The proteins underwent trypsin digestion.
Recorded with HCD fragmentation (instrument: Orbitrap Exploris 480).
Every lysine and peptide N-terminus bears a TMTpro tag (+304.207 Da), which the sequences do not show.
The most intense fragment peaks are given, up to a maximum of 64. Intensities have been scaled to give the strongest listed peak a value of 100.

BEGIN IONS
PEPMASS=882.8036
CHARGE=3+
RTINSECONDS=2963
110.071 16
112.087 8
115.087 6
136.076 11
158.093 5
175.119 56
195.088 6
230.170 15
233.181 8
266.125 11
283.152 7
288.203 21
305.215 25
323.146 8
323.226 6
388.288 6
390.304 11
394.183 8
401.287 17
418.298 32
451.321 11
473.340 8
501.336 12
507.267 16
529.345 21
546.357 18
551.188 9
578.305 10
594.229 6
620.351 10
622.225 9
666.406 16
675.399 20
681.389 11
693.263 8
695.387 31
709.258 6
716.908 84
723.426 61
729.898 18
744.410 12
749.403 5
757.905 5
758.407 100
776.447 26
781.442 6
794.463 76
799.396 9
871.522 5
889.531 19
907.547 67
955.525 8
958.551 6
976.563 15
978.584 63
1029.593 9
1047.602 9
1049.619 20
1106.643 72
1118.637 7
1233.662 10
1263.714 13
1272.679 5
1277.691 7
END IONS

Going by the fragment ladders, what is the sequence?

The precursor at m/z 882.8036, charge 3+, has a neutral mass of 2645.389 Da.

Reading the y ions from the C-terminus, with water plus a proton (19.018) as the start:
y1 175.119: +156.101 = R
y2 288.203: +113.084 = L/I
y3 401.287: +113.084 = L/I
y4 529.345: +128.058 = Q
y5 666.406: +137.061 = H
y6 723.426: +57.020 = G
y7 794.463: +71.037 = A
y8 907.547: +113.084 = L/I
y9 978.584: +71.037 = A
y10 1049.619: +71.035 = A
y11 1106.643: +57.024 = G
From the final y ion to the whole peptide (MH+): 1539.75 = an unread stretch

The b-ion series, read from the N-terminus, with a start of 1.007 (one proton):
b1 418.298: +417.291 = L/I with the terminal +304.21
b2 546.357: +128.059 = Q
b3 675.399: +129.042 = E
b4 776.447: +101.048 = T
b5 889.531: +113.084 = L/I
b6 976.563: +87.032 = S
b7 1047.602: +71.039 = A
b8 1118.637: +71.035 = A
b9 1233.662: +115.025 = D

b 1233.662 plus y 1106.643 differs from the neutral mass plus two protons by 307.10 = an unread stretch

Together the steps give LQETLSAAD<307.10>GAALAGHQLLR, with each open stretch written as its mass. Any L could be I.

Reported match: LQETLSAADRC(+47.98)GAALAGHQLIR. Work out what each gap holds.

- RC(+47.98): calculated 307.095, observed 307.10
Whole peptide: calculated 2645.388 Da, measured 2645.389.

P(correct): 90%
Explained peaks: {"y_7": 794.463, "y_11": 1106.643, "y_8": 907.547, "y_9": 978.584, "y_6": 723.426, "y_1": 175.119, "b_1": 418.298, "b_10²⁺": 695.387, "b_4": 776.447, "tag ion": 305.215, "y_2": 288.203, "y_4": 529.345, "b_3": 675.399, "y_10": 1049.619, "b_5": 889.531, "b_2": 546.357, "y_3": 401.287, "y_5": 666.406, "imm H": 110.071, "b_6": 976.563, "internal HQ": 266.125, "a_1": 390.304, "b_9": 1233.662, "b_7": 1047.602, "b_12²⁺": 799.396, "b_7-H2O": 1029.593, "internal AGHQ": 394.183, "internal GHQ": 323.146, "imm R-NH3": 112.087, "b_8": 1118.637, "b_6-H2O": 958.551, "internal GH": 195.088, "b_5-H2O": 871.522, "y_1-NH3": 158.093}